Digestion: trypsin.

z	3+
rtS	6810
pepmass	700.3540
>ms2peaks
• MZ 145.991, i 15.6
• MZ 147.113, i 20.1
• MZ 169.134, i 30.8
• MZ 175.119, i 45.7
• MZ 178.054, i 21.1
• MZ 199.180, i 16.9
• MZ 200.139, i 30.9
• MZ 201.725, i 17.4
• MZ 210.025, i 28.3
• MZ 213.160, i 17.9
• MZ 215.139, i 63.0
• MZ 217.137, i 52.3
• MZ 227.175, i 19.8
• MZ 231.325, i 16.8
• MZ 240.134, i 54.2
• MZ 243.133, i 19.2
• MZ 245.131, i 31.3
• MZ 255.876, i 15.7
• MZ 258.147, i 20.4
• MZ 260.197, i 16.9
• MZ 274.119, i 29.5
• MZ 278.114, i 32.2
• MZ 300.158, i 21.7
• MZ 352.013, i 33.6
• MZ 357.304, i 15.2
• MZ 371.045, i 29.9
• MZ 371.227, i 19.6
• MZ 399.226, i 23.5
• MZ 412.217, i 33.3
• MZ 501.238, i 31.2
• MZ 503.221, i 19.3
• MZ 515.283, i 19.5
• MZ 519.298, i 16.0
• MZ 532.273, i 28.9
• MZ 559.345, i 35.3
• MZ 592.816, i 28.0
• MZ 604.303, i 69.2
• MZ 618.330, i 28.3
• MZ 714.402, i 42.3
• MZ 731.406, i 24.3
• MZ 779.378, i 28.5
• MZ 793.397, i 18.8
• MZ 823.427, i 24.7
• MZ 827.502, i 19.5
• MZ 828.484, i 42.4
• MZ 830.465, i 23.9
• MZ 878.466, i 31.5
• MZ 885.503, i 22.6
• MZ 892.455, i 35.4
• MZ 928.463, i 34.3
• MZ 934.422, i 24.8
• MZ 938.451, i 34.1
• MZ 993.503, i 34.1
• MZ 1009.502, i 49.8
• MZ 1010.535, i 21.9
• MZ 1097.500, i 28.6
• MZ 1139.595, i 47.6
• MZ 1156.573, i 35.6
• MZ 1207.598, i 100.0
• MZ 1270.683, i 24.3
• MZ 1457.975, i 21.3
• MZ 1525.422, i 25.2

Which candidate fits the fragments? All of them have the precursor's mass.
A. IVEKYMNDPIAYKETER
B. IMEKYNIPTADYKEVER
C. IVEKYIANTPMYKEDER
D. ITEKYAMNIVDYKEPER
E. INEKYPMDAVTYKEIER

The answer is IMEKYNIPTADYKEVER, option B. b and y ions matched: 3 for A, 12 for B, 3 for C, 3 for D and 2 for E.

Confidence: 0.99
Peaks accounted for:
mz,ion
175.119,y1
217.137,a2
245.131,b2
412.217,y6²⁺
532.273,y4
604.303,y10²⁺
779.378,b6
823.427,y6
892.455,b7
938.451,y7
993.503,y16²⁺
1009.502,y8
1207.598,y10